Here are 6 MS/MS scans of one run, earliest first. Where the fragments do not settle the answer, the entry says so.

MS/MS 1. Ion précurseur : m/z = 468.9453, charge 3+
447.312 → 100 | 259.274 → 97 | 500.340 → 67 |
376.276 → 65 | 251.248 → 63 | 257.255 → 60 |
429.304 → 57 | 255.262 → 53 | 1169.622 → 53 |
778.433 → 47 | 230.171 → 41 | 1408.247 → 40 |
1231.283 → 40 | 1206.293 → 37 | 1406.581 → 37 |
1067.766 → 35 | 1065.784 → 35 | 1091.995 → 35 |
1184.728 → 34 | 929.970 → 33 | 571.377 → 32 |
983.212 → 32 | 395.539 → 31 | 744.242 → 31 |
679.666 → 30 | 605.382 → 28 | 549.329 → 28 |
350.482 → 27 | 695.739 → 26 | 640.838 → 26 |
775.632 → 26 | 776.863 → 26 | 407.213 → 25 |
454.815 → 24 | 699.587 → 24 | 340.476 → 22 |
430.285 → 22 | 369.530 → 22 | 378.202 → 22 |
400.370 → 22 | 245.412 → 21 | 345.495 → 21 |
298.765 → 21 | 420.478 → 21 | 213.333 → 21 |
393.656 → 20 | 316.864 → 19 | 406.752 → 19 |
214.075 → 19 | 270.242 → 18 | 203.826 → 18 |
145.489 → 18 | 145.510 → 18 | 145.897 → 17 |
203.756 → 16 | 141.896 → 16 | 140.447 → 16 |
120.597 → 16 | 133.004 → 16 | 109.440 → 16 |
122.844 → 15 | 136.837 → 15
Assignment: K[+229.1629]AAAGGDSAAK[+229.1629], 90%
Formula: C54[13C]8H107N15[15N]2O19
Theoretical neutral mass: 1403.8138 Da
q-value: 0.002
Protein match: Uncharacterized protein (MGAL_10B073711, A0A8B6FF45)
Residues the ladder does not order: K1-A2, G5-D7, S8-A9
Assigned peaks: y2+ = 447.312; b3+ = 500.340; y1+ = 376.276; b2+ = 429.304; cleaved tag = 230.171; b4+ = 571.377; y4+ = 605.382; y2-NH3+ = 430.285

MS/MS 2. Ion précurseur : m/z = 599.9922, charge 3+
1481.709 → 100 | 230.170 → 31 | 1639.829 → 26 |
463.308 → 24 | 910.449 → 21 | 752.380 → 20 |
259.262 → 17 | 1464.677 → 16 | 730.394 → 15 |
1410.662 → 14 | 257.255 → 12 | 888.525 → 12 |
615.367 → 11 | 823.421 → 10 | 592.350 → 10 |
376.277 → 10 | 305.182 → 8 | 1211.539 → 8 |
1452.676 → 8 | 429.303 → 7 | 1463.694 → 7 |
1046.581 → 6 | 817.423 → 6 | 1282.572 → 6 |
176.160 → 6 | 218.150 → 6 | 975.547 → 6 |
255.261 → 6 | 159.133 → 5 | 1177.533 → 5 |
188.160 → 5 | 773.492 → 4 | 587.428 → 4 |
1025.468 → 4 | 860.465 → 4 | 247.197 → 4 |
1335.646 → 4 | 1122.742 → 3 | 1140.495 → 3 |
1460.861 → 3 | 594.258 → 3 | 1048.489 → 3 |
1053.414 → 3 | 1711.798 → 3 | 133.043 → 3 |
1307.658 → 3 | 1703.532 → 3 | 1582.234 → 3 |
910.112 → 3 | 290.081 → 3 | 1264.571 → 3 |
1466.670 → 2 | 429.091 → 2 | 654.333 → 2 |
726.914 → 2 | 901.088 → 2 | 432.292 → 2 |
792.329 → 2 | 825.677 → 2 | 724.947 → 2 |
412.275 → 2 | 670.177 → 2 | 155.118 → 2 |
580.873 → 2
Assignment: [+229.1629]-RSTAELSNDMSK[+229.1629] isolated at M+1, 20% or [+229.1629]-FLDGM[+15.9949]QEQLNK[+229.1629] isolated at M+1, 10%
Assigned peaks (top candidate): cleaved tag = 230.170; y2+ = 463.308; y6+ = 910.449; y5+ = 823.421; y1+ = 376.277; y10-NH3+ = 1307.658; y10-NH3++ = 654.333

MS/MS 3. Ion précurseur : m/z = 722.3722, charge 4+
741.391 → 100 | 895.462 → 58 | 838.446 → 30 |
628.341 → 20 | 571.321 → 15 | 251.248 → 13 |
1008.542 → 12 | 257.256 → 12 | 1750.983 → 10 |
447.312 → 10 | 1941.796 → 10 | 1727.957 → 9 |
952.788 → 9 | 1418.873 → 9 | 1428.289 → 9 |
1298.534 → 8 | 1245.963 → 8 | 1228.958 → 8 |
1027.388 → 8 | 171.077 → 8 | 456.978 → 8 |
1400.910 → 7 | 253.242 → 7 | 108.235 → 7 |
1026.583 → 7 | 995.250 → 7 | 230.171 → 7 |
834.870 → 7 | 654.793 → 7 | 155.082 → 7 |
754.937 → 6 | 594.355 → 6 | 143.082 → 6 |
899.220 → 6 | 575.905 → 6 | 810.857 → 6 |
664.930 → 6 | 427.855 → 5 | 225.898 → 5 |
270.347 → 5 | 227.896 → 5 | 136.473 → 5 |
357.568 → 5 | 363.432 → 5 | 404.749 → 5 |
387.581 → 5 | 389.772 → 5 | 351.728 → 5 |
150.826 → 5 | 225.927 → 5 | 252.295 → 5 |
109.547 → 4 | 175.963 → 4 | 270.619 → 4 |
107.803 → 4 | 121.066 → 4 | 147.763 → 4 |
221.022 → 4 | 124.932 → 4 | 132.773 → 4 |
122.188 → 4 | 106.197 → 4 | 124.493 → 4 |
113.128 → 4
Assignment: [+229.1629]-RGPSGERGPSGPAGEP[+15.9949]GSLGPP[+15.9949]GPIGER, 35%
Assigned peaks: y7+ = 741.391; y9+ = 895.462; y8+ = 838.446; y6+ = 628.341; y5+ = 571.321; y10+ = 1008.542; internal P[+15.9949]G = 171.077; b8+ = 1026.583; cleaved tag = 230.171; internal GP = 155.082; internal P[+15.9949]G-CO = 143.082

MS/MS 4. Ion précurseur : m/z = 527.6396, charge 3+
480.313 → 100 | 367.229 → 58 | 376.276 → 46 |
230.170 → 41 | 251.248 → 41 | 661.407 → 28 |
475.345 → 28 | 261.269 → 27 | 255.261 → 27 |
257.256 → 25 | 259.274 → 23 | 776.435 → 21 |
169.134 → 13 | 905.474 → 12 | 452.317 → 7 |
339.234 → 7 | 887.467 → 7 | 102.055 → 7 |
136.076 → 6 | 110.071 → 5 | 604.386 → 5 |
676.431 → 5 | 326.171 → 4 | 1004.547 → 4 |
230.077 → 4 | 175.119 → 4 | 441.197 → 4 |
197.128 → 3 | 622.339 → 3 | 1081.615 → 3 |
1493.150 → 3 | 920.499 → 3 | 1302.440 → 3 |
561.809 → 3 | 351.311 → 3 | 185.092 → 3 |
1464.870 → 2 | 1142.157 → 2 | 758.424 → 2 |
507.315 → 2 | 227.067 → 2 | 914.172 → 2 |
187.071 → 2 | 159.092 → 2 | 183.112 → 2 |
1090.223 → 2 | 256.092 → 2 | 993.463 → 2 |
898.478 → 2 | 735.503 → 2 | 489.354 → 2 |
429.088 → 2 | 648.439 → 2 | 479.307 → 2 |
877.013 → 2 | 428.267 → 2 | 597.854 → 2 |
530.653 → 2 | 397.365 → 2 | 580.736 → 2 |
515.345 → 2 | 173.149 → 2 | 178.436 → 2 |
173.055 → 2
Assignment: [+229.1629]-HLPVEN[+0.9840]GEVK[+229.1629], 99%
Formula: C65[13C]8H119N15[15N]2O21
Theoretical neutral mass: 1579.8976 Da
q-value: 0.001
Protein match: Nuclear protein MDM1 (MGAL_10B091164, A0A8B6FBF4)
Residues the ladder does not order: none
Assigned peaks: b2+ = 480.313; b1+ = 367.229; y1+ = 376.276; cleaved tag = 230.170; y4+ = 661.407; y2+ = 475.345; y5+ = 776.435; internal PV-CO = 169.134; y6+ = 905.474; a2+ = 452.317; a1+ = 339.234; y6-H2O+ = 887.467; imm E = 102.055; imm H = 110.071; y3+ = 604.386; b4+ = 676.431; internal PVE = 326.171; y7+ = 1004.547; internal PVEN[+0.9840] = 441.197; internal PV = 197.128; b6+ = 920.499; y5-H2O+ = 758.424; internal GE = 187.071; a4+ = 648.439; internal N[+0.9840]G = 173.055

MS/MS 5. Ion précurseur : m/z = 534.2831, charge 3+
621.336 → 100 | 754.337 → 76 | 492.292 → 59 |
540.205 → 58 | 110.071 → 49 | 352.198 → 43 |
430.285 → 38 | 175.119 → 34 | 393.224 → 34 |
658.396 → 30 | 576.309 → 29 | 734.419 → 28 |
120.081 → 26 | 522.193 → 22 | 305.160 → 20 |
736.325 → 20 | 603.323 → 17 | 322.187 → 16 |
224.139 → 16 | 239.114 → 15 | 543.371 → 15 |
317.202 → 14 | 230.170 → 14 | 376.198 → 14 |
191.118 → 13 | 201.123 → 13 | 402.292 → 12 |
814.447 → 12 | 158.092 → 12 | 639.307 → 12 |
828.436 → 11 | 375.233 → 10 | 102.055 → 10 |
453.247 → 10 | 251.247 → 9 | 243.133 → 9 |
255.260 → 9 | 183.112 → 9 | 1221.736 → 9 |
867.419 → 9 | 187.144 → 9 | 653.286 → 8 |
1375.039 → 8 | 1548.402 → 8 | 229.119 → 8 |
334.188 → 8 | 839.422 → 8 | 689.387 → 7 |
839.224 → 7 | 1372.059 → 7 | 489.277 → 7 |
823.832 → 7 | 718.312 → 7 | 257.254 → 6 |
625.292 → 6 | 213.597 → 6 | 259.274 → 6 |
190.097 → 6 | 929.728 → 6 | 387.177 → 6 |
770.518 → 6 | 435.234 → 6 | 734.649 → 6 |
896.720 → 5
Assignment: TIHTADDLLEVAFR, 99%
Formula: C71H113N19O23
Theoretical neutral mass: 1599.8257 Da
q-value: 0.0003
Residues the ladder does not order: T1-H3, A5-D6
Assigned peaks: y5+ = 621.336; b7+ = 754.337; y4+ = 492.292; imm H = 110.071; b3+ = 352.198; y1+ = 175.119; y3+ = 393.224; y6+ = 734.419; imm F = 120.081; y2-NH3+ = 305.160; b7-H2O+ = 736.325; y5-H2O+ = 603.323; y2+ = 322.187; internal HT = 239.114; y3-NH3+ = 376.198; internal DL-CO = 201.123; y1-NH3+ = 158.092; b6+ = 639.307; imm E = 102.055; b4+ = 453.247; internal LE = 243.133; b8+ = 867.419; a2+ = 187.144; internal DL = 229.119; b3-H2O+ = 334.188; a8+ = 839.422; b4-H2O+ = 435.234

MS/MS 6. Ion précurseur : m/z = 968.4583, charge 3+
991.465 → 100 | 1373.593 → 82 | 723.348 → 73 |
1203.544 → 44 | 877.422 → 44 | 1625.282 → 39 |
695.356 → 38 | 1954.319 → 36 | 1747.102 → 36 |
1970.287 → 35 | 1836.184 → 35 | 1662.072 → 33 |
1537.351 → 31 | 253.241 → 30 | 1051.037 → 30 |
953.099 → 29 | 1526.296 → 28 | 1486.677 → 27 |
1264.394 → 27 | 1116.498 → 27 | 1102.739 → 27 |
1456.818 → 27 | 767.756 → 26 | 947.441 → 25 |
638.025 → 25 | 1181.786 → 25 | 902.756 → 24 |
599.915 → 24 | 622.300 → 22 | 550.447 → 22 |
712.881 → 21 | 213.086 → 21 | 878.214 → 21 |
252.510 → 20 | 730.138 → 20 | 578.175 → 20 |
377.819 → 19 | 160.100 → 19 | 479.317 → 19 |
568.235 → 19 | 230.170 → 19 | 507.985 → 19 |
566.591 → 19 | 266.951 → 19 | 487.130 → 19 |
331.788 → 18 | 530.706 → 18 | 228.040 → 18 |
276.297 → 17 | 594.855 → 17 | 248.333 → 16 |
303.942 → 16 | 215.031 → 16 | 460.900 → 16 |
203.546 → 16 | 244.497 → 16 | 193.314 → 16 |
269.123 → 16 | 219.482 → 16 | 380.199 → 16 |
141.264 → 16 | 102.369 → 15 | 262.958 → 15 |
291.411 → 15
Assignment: [+229.1629]-YN[+0.9840]GGTPGNPDLTITDFQTNNAGSYR, 85%
Formula: C122[13C]4H188N33[15N]O45
Theoretical neutral mass: 2902.3572 Da
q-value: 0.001
Protein match: Hemicentin (MGAL_10B052986, A0A8B6GHQ6)
Residues the ladder does not order: Y1-G4, P6-G7, P9-D10, L11-T12, T14-R25
Assigned peaks: b8+ = 991.465; y12+ = 1373.593; b5+ = 723.348; b10+ = 1203.544; b7+ = 877.422; a5+ = 695.356; y13+ = 1486.677; b4+ = 622.300; cleaved tag = 230.170; internal PGN = 269.123

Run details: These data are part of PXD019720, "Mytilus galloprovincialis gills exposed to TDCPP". The sample derives from Mytilus galloprovincialis. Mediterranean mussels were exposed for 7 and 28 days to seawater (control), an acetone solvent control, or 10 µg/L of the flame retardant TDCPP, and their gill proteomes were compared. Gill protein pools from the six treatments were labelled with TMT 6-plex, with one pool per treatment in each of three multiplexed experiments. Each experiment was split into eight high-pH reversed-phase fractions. Protein cleavage by trypsin. Instrument = LTQ Orbitrap Elite.